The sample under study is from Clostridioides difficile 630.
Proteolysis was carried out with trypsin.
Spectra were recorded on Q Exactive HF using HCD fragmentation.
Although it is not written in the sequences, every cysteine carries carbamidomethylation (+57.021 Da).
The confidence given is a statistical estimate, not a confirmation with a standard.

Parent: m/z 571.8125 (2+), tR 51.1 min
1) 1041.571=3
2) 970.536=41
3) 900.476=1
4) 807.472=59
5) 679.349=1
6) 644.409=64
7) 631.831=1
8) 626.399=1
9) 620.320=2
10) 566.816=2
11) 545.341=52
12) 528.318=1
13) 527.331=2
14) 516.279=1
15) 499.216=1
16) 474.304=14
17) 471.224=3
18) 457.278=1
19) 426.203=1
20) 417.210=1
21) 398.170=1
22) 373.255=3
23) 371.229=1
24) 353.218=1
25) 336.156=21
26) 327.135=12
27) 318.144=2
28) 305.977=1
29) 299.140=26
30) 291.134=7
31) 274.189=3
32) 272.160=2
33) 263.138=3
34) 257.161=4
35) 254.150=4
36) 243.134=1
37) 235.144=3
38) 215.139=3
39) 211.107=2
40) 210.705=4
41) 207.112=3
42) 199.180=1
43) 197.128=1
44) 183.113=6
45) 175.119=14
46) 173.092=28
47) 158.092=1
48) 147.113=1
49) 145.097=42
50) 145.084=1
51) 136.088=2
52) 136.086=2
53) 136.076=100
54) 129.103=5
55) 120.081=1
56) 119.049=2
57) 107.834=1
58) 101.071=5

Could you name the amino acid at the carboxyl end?
The residue is arginine (R).

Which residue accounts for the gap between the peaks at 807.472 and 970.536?
The gap amounts to 163.064; the matching residue is tyrosine (Y) at residue mass 163.063.

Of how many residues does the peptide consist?
Residue count: 10.

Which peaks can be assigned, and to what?
136.08 immonium Y, 145.10 a2+, 158.09 y1-NH3+, 173.09 b2+, 175.12 y1+, 235.14 int YV-CO, 254.15 int VAT-H2O, 257.16 y2-NH3+, 263.14 int YV, 272.16 int VAT, 274.19 y2+, 299.14 int YY-CO, 318.14 b3-H2O+, 327.14 int YY, 336.16 b3+, 371.23 int VATV, 373.26 y3+, 398.17 int AYY, 426.20 int YYV, 457.28 y4-NH3+, 471.22 a4+, 474.30 y4+, 499.22 b4+, 527.33 y5-H2O+, 528.32 y5-NH3+, 545.34 y5+, 626.40 y6-H2O+, 644.41 y6+, 807.47 y7+, 970.54 y8+, 1041.57 y9+

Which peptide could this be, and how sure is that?
- TAYYVATVVR: 99%

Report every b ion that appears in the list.
b2, b3 and b4.

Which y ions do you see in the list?
y1, y2, y3, y4, y5, y6, y7, y8 and y9.